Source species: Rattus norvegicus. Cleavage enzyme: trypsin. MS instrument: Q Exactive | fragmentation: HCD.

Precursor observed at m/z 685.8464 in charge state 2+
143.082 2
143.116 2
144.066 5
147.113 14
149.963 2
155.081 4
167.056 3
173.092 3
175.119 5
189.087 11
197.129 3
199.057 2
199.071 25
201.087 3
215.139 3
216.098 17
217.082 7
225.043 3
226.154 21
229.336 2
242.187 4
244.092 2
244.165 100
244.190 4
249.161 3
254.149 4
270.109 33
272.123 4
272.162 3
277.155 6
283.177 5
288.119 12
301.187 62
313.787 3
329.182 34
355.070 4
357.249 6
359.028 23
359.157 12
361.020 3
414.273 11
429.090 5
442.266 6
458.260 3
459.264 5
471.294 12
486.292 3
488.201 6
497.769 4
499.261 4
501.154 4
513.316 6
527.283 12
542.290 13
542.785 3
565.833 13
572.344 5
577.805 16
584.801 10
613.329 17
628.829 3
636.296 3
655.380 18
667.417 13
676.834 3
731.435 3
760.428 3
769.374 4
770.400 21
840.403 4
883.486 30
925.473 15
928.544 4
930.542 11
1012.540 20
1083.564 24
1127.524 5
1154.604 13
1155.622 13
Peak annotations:
147.113: y1 +K
244.165: y2 +P
527.283: y5 +GPE
655.380: y6 +K
770.400: y7 +D
883.486: y8 +L
1012.540: y9 +E
1083.564: y10 +A
542.290: y10²⁺
1154.604: y11 +A
577.805: y11²⁺
217.082: b2 +DT
288.119: b3 +A
359.157: b4 +A
488.201: b5 +E
1127.524: b11
226.154: y2-H2O
497.769: y9-H2O²⁺
199.071: b2-H2O
270.109: b3-H2O
189.087: a2
676.834: prec-H2O²⁺
143.082: int AA
155.081: int GP
173.092: int TA
201.087: int AE
272.123: int AAE
283.177: int KGP
Possible sequences:
#1 DTAAELDKGPEPK [0.99]
Modifications: none
Intensity explained: 53%